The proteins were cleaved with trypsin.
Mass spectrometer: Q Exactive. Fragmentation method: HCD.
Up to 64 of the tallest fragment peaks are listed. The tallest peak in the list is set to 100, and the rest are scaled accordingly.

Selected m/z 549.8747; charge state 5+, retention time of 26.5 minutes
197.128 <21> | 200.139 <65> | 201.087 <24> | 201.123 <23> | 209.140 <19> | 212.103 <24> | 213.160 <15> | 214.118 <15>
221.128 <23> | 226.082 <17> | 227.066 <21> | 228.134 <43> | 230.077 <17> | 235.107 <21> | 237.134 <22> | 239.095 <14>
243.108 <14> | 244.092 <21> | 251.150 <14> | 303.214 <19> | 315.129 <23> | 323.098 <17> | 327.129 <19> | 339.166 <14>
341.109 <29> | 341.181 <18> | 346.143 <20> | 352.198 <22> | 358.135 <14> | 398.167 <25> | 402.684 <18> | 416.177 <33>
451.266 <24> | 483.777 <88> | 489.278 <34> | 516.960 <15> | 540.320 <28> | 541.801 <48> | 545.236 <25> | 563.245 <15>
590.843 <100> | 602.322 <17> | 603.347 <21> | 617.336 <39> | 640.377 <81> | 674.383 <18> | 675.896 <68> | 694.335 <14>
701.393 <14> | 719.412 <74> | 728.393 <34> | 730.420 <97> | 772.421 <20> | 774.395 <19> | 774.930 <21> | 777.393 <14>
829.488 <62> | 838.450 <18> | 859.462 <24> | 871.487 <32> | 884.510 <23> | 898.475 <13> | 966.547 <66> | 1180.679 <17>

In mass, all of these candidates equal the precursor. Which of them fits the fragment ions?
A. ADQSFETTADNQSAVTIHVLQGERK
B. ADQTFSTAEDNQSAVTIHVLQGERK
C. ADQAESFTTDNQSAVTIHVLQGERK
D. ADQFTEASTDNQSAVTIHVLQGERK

ADQTFSTAEDNQSAVTIHVLQGERK, choice B. Matches among the b and y ions: 14 for A, 17 for B, 14 for C and 15 for D.

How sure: 99%
Fragment annotation: y10^2 at 590.843; y6 at 730.420; y8^2 at 483.777; y11^2 at 640.377; y13^2 at 719.412; y12^2 at 675.896; y8 at 966.547; y7 at 829.488; y5 at 617.336; y4 at 489.278; b4 at 416.177; y9^2 at 540.320; b4-H2O at 398.167; b5-H2O at 545.236; internal-VTIH at 451.266; internal-AE at 201.087; internal-VT at 201.123; b3 at 315.129; internal-TIH at 352.198; internal-HV at 237.134; y14-NH3^2 at 774.930; internal-FS at 235.107; internal-DQ at 244.092; y2 at 303.214; internal-HV-CO at 209.140; y10 at 1180.679; internal-DN at 230.077; b5 at 563.245; internal-VL at 213.160; internal-DNQ at 358.135; internal-IH at 251.150; internal-NQ at 243.108; y21^3 at 777.393